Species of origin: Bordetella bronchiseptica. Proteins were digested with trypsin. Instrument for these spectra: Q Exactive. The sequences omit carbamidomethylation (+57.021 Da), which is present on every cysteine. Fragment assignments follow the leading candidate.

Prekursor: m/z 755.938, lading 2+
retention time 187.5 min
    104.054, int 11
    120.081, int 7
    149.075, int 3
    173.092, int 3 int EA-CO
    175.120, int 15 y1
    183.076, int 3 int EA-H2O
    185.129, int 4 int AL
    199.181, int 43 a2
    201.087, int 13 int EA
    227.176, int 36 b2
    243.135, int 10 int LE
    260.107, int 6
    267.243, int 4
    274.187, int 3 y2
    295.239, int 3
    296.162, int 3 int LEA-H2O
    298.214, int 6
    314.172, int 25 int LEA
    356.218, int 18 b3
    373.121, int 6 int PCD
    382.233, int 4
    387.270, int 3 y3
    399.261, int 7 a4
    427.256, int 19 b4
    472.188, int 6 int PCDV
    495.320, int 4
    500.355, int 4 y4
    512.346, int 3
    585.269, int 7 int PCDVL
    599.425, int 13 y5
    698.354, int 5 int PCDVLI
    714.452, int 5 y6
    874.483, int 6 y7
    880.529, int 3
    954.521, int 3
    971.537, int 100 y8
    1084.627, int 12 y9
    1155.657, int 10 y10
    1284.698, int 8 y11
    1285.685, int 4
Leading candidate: LLEALPCDVLIVR
Estimated probability: 0.99
Not ruled out: none
Backbone bonds with an ion: 11 of 12; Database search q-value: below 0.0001; Protein: Universal stress family protein (L490_4361, A0ABR4RLR1); Neutral mass: 1509.861 Da; Order not fixed by the main ion series: none